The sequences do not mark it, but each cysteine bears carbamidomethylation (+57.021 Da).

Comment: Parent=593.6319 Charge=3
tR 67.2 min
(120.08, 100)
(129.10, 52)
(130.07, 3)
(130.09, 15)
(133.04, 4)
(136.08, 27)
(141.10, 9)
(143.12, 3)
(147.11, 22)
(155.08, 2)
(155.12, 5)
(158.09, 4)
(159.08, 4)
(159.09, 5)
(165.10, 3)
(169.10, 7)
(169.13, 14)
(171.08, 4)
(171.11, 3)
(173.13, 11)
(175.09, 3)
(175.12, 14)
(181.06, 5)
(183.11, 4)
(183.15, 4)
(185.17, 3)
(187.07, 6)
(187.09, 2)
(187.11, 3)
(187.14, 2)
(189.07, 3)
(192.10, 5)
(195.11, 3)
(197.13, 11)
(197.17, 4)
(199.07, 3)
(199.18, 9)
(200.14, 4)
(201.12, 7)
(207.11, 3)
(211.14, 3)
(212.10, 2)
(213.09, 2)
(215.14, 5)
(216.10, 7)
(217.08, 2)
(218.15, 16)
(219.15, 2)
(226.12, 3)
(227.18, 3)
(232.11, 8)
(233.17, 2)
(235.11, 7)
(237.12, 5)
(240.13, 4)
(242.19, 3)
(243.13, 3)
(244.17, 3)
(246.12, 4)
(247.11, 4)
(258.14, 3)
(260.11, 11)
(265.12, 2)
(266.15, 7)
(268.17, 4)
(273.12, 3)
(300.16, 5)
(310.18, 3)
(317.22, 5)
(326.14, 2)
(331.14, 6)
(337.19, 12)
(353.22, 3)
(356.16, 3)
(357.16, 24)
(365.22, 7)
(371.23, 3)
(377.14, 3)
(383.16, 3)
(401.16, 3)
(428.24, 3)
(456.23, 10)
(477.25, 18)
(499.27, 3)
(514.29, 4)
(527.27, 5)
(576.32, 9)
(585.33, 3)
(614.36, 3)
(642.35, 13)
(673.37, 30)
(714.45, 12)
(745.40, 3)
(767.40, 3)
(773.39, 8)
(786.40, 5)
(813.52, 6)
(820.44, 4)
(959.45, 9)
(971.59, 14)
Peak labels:
147.11,y1
218.15,y2
317.22,y3
477.25,y4
576.32,y5
673.37,y6
337.19,y6 2+
820.44,y7
242.19,b2
371.23,b3
514.29,b4
585.33,b5
642.35,b6
773.39,b7
959.45,b9
129.10,y1-H2O
130.09,y1-NH3
200.14,y2-H2O
201.12,y2-NH3
353.22,b3-H2O
260.11,int. AGM
331.14,int. CVA
357.16,int. PVC
456.23,int. PVCV
527.27,int. PVCVA
120.08,imm F
133.04,imm C(cam)
Rank 1: KIEE(me)AGMADFPVCVAK - 85%
Calculated monoisotopic mass: 1777.8743 Da; Precursor mass error: -0.2 ppm; Explained intensity: 53%; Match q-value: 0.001; Protein match: Formate--tetrahydrofolate ligase (fhs, Q73RR6); Location: 472-487; Species: Treponema denticola; Measured neutral mass: 1777.874 Da

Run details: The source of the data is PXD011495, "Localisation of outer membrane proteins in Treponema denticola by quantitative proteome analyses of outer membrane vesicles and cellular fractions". This one is from Treponema denticola ATCC 35405. The sample was digested using trypsin. Peptides were fragmented with HCD and the spectra were recorded on Q Exactive.